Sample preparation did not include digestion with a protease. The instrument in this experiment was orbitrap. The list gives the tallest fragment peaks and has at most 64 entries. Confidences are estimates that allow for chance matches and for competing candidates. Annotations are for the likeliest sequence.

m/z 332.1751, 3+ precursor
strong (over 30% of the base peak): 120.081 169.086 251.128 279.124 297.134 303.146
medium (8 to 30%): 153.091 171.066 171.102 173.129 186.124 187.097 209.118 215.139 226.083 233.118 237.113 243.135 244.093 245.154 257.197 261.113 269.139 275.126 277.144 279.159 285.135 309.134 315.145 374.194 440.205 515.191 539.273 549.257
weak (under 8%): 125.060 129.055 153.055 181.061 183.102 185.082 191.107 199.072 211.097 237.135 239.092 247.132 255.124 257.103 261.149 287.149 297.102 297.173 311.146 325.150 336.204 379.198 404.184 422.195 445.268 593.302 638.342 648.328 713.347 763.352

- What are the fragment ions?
  303.146 y2 +HF | 440.205 y3 +H | 539.273 y4 +V | 638.342 y5 +V | 243.135 b2 +LE | 285.135 y2-H2O | 422.195 y3-H2O | 215.139 a2 | 120.081 imm(F)

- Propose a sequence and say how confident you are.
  {"LENVVHHF": "high"}